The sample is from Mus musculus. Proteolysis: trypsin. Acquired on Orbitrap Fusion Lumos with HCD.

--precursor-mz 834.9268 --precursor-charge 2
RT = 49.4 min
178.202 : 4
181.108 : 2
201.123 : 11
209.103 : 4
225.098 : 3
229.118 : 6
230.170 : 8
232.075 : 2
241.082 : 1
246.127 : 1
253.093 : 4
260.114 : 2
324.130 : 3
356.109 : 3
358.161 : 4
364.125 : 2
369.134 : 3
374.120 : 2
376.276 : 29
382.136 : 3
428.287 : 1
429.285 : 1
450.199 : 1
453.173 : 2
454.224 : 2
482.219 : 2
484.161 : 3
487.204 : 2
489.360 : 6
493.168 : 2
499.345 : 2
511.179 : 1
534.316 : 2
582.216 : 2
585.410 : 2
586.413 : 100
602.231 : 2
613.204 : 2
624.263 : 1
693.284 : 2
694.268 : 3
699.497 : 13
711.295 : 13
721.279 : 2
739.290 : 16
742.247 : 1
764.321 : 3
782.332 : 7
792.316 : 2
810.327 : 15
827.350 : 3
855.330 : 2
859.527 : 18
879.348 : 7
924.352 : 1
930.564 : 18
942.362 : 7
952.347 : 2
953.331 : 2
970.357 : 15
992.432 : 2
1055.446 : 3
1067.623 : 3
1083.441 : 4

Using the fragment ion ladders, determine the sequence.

Since the precursor at m/z 834.9268 has charge 2+, its neutral mass is 1667.839 Da.

Reading from the C-terminal end, the y series starts at water plus a proton (19.018):
y1 376.276: +357.258 = K(+229.16)
y2 489.360: +113.084 = L/I
y3 586.413: +97.053 = P
y4 699.497: +113.084 = L/I
y5 859.527: +160.030 = C(+57.02)
y6 930.564: +71.037 = A
y7 1067.623: +137.059 = H
From the final y ion to the whole peptide (MH+): 601.22 = unidentified residues

Start at 1.007 (a proton) and follow the b series from the N-terminus:
b2 229.118: +228.111 = a gap, perhaps D + L/I, or E + V, or M + P
b3 358.161: +129.043 = E
b4 487.204: +129.043 = E
b5 602.231: +115.027 = D
b6 739.290: +137.059 = H
b7 810.327: +71.037 = A
b8 970.357: +160.030 = C(+57.02)
b9 1083.441: +113.084 = L/I
Gap from the last b ion to MH+ - H2O: 567.39 = unidentified residues

Sequence with mass gaps: [gap 228.111]EEDHAC[Carbamidomethyl]LPLK[TMT6plex]. L is written for L/I.

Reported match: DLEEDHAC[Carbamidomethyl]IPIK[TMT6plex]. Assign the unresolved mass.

228.111 Da is DL, whose residues add up to 228.111.
Peptide mass: 1667.839 Da (calculated).

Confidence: 99%
Annotated peaks: 181.108 (HA-CO internal), 201.123 (a2+), 209.103 (HA internal), 225.098 (DH-CO internal), 229.118 (b2+), 230.170 (intact tag), 232.075 (AC[Carbamidomethyl] internal), 253.093 (DH internal), 324.130 (DHA internal), 356.109 (EED-H2O internal), 358.161 (b3+), 364.125 (EDH-H2O internal), 369.134 (HAC[Carbamidomethyl] internal), 374.120 (EED internal), 376.276 (y1+), 382.136 (EDH internal), 453.173 (EDHA internal), 482.219 (HAC[Carbamidomethyl]I internal), 484.161 (DHAC[Carbamidomethyl] internal), 487.204 (b4+), 489.360 (y2+), 511.179 (EEDH internal), 534.316 (y7++), 586.413 (y3+), 602.231 (b5+), 699.497 (y4+), 711.295 (a6+), 721.279 (b6-H2O+), 739.290 (b6+), 782.332 (a7+), 792.316 (b7-H2O+), 810.327 (b7+), 859.527 (y5+), 930.564 (y6+), 942.362 (a8+), 952.347 (b8-H2O+), 970.357 (b8+), 1055.446 (a9+), 1067.623 (y7+), 1083.441 (b9+)